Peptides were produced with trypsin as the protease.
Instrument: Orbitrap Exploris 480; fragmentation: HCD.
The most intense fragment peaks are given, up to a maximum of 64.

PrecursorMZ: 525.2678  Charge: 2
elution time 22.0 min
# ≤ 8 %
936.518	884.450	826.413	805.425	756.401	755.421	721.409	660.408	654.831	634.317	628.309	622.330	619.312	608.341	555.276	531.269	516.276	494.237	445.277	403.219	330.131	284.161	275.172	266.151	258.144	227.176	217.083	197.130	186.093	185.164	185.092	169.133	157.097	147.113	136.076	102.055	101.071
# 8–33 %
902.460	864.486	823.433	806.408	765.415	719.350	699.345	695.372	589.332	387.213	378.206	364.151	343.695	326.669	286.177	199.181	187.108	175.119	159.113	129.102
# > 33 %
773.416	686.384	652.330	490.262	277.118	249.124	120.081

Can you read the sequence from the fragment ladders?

Precursor m/z 525.2678, charge 2+, neutral mass 1048.521 Da.

y ladder, read from the C-terminal end, beginning with water plus a proton (19.018):
y1 175.119: +156.101 = R
y? 490.262: +315.143 = an unread stretch
y? 589.332: +99.070 = V
y? 686.384: +97.052 = P
y? 773.416: +87.032 = S
y? 902.460: +129.044 = E
Last y ion to MH+: 147.07 = F

b ladder, read from the N-terminal end, beginning with a proton (1.007):
b2 277.118: +276.111 = a gap that could be E + F
b3 364.151: +87.033 = S

These singly charged ions give only part of the sequence: FESPV[315.143 Da]R.

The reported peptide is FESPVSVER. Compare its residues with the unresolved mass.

315.143 = SVE (calculated 315.143)
Calculated mass 1048.519 Da; observed 1048.521 Da.

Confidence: 99%
Peak identities:
ion	m/z
E immonium	102.06
F immonium	120.08
int SP-CO	157.10
int VS-CO	159.11
int PV-CO	169.13
y1	175.12
int SP	185.09
int VS	187.11
int PV	197.13
int ES	217.08
a2	249.12
int SPV-H2O	266.15
b2	277.12
int SPV	284.16
int VSV	286.18
y6^2	343.70
b3	364.15
y7-H2O^2	378.21
y7^2	387.21
y4	490.26
y5	589.33
y6	686.38
y7	773.42
y8-H2O	884.45
y8	902.46